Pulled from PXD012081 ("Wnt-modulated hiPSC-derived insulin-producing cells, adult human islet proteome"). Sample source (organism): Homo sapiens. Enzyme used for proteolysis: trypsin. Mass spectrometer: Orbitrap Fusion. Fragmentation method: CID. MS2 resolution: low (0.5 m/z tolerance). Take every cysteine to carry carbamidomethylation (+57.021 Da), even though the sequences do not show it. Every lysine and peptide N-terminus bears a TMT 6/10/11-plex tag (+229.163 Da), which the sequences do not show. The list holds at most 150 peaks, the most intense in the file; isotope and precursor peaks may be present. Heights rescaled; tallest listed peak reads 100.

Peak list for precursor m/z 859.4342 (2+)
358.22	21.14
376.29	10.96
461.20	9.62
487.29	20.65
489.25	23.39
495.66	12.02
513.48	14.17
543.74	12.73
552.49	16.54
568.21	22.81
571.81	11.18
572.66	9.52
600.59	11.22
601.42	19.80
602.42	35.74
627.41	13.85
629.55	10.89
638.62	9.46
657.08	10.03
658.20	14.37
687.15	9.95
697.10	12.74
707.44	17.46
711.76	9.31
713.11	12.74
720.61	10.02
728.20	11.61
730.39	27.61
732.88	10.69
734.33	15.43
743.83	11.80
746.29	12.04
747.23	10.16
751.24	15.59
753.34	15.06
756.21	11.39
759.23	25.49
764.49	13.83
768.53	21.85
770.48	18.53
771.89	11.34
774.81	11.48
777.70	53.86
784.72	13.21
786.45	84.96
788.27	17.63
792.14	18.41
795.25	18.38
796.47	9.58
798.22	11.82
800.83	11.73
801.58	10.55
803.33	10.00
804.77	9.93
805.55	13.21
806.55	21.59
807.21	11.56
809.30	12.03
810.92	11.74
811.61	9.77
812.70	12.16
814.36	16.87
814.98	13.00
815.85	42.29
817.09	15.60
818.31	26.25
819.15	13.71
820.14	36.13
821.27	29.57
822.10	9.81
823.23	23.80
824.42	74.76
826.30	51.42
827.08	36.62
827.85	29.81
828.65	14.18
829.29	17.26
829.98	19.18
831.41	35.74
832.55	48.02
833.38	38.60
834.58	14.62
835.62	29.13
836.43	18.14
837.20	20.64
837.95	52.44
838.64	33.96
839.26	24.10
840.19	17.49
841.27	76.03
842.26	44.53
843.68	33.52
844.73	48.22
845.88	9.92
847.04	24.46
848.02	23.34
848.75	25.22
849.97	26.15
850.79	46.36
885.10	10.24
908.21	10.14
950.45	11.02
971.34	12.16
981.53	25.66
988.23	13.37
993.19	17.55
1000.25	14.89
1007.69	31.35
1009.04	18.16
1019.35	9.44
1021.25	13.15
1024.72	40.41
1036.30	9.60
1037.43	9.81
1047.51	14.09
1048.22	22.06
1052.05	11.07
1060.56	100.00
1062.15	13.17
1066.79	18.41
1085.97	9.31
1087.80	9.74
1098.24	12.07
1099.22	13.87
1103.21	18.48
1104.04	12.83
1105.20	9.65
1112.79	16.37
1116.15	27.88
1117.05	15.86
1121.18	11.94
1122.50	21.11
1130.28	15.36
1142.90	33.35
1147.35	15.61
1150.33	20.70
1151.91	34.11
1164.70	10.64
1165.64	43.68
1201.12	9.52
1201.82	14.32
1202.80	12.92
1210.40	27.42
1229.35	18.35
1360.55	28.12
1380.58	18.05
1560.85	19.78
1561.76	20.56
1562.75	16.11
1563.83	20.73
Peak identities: 358.22 (b1); 461.20 (a2); 489.25 (b2); 568.21 (y4); 602.42 (b3); 730.39 (b4); 850.79 (p-H2O^2+); 1360.55 (y10); 1380.58 (b9)
Call: QMIQQYEMVYR
Chance of being right: 0.90
Monoisotopic mass: 1716.8530 Da; Bonds covered: 6 of 10; Source protein: Chromodomain-helicase-DNA-binding protein 6 (CHD6, Q8TD26); Order taken from the database: Q5-E7, M8-V9, Y10-R11